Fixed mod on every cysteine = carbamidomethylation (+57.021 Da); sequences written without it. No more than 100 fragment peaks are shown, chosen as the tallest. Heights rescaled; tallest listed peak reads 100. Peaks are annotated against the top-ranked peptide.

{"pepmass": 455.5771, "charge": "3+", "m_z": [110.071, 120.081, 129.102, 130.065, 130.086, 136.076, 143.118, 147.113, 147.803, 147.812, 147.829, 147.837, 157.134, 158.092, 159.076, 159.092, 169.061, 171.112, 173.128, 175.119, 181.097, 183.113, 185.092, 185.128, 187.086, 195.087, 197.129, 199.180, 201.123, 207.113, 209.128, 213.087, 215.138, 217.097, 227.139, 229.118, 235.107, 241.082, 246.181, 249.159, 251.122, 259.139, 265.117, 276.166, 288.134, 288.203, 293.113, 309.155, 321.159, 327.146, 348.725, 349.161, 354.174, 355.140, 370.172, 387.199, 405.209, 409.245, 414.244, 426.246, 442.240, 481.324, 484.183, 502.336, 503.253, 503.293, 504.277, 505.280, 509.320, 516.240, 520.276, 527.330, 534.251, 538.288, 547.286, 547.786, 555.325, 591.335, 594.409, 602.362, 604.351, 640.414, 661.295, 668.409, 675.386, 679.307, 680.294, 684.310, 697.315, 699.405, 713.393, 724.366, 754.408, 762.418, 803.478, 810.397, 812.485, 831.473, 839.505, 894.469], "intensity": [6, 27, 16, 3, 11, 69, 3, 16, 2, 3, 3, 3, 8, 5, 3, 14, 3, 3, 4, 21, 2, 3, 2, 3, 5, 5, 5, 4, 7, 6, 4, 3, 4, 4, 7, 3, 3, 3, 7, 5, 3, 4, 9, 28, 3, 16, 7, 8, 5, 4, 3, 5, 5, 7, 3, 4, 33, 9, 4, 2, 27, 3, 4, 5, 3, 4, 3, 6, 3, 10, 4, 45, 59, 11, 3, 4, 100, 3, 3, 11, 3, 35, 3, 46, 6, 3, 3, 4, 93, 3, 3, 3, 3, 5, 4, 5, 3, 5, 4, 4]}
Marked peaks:
- 136.08: Y immonium
- 143.12: int(GL-CO)
- 158.09: y1-NH3
- 171.11: int(GL)
- 175.12: y1
- 201.12: int(IS[+27.9949]-CO)
- 229.12: int(IS[+27.9949])
- 259.14: y2-NH3
- 265.12: int(YE-CO)
- 276.17: y2
- 293.11: int(YE)
- 349.16: y5 2+
- 387.20: y3-H2O
- 405.21: y3
- 414.24: a4
- 442.24: b4
- 516.24: y4-H2O
- 527.33: a5
- 534.25: y4
- 555.33: b5
- 640.41: a6
- 668.41: b6
- 679.31: y5-H2O
- 680.29: y5-NH3
- 697.32: y5
- 803.48: a7
- 810.40: y6
- 831.47: b7
Possible peptides:
#1 RIS[+27.9949]GLIYEETR (0.60)
#2 [+27.9949]-RISGLIYEETR (0.25)
The site of the modification is ambiguous.
Organism: Homo sapiens

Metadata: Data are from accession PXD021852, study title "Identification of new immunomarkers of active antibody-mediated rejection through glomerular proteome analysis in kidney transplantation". The sample was sourced from Homo sapiens. The sample: material: laser-microdissected glomeruli from FFPE kidney allograft biopsy. Enzyme used for proteolysis: trypsin. Instrument of acquisition: Orbitrap Fusion Lumos.